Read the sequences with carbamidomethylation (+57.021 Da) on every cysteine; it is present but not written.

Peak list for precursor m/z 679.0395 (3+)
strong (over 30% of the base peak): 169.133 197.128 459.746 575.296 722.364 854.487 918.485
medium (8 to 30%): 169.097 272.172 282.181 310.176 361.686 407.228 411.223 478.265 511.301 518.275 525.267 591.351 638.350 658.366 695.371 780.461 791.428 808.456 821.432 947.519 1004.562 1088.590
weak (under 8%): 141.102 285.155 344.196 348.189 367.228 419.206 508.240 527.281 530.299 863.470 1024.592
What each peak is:
722.364	y6
918.485	y8
459.746	y8^2
169.133	int VP-CO
575.296	y5
854.487	y8-CH4SO
197.128	int VP
658.366	y12^2
411.223	y7^2
478.265	b5
525.267	int PALEN
821.432	y7
282.181	a3
407.228	b4
947.519	b9
638.350	int PALENL
1088.590	y10
511.301	y5-CH4SO
169.097	int PA
591.351	b6
310.176	b3
518.275	y4
272.172	y2
361.686	y6^2
419.206	y3
285.155	int NLG
1024.592	y10-CH4SO
863.470	y16^2
344.196	int PVF
141.102	int PA-CO
Likeliest peptide: (pyro)-QVVPALENLGLPVFGVM(ox)PR (0.99)
Elemental formula: C94H151N23O25S
Intensity explained: 85%
Backbone bonds with an ion: 13 of 18
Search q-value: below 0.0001
Order not fixed by the main ion series: Q1-V3, N8-L9, G10-L11, P18-R19

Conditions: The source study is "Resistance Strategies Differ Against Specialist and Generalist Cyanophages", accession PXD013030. Sample conditions: organism: Synechococcus; treatment: cyanophage infection. Cleaved with trypsin. The spectra come from Q Exactive, and fragmentation was by HCD.